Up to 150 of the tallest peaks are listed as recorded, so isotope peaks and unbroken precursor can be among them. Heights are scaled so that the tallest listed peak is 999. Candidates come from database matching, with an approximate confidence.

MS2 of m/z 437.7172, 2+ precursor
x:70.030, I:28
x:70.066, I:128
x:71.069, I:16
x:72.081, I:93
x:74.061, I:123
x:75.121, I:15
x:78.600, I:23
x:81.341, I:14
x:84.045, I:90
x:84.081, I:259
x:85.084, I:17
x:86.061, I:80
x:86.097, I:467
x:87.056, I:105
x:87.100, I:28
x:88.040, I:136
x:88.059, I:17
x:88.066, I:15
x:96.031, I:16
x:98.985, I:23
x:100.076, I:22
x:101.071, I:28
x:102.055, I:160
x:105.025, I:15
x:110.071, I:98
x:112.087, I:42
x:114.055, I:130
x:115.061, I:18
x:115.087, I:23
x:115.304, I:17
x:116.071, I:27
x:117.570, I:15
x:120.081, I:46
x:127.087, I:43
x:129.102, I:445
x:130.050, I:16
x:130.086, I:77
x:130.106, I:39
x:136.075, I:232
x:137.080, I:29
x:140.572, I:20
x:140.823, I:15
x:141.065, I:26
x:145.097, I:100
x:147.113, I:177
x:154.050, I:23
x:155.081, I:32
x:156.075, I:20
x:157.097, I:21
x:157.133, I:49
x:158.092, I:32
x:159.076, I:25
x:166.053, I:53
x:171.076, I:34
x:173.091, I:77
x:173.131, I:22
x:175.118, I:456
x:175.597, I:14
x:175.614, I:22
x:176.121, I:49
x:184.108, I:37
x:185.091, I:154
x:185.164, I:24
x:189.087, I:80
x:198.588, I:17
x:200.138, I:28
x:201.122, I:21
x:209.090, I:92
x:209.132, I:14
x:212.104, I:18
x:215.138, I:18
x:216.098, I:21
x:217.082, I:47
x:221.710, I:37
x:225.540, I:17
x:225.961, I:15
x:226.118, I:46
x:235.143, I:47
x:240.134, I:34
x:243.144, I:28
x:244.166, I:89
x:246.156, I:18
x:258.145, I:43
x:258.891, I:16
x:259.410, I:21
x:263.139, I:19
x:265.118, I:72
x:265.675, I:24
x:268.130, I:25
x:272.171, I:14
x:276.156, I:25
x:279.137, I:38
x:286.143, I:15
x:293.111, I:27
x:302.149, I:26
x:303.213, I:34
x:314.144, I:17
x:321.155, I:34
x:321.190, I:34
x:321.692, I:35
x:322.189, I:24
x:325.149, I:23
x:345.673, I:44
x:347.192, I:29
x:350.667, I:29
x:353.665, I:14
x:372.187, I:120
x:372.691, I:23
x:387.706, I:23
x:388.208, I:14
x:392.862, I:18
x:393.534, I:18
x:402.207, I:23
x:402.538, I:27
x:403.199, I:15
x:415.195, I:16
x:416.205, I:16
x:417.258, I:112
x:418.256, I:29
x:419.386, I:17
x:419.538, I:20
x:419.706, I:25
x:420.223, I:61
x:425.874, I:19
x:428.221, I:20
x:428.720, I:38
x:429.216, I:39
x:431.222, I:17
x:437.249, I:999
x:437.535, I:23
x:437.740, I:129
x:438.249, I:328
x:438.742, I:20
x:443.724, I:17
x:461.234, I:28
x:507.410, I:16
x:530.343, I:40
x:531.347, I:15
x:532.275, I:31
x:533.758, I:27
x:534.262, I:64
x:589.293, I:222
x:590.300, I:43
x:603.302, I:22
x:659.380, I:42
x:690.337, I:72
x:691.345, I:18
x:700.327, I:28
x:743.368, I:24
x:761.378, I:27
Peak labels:
* 147.113 = y1
* 276.156 = y2
* 347.192 = y3
* 461.234 = y4
* 532.275 = y5
* 589.293 = y6
* 690.337 = y7
* 345.673 = y7 2+
* 761.378 = y8
* 114.055 = b1
* 185.091 = b2
* 286.143 = b3
* 129.102 = y1-H2O
* 130.086 = y1-NH3
* 743.368 = y8-H2O
* 372.187 = y8-H2O 2+
* 268.130 = b3-H2O
* 325.149 = b4-H2O
* 86.061 = a1
* 157.097 = a2
* 258.145 = a3
* 314.144 = internal GANA
* 74.061 = T immonium
* 84.045 = E-H2O immonium
* 84.081 = K-NH3 immonium
* 87.056 = N immonium
* 102.055 = E immonium
* 85.084 = K-NH3 immonium iso1
* 88.059 = N immonium iso1
* 130.106 = y1-H2O iso1
* 372.691 = y8-H2O 2+ iso1
* 590.300 = y6 iso1
* 691.345 = y7 iso1
Peptide candidates:
  (ac)-AATGANAEK, probability 0.99
Monoisotopic mass: 873.4192 Da; Precursor mass error: +0.7 ppm; Intensity explained: 30%; Cleavages seen: 8 of 8; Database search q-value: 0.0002; Stretches of unproven order: none

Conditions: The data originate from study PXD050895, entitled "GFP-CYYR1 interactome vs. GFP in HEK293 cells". Species of origin: Homo sapiens. Sample conditions: strain: HEK293; material: cell lysate; extract: GFP-Trap affinity pull-down. Enzyme used for proteolysis: trypsin. The spectra come from Q Exactive HF-X, and fragmentation was by HCD.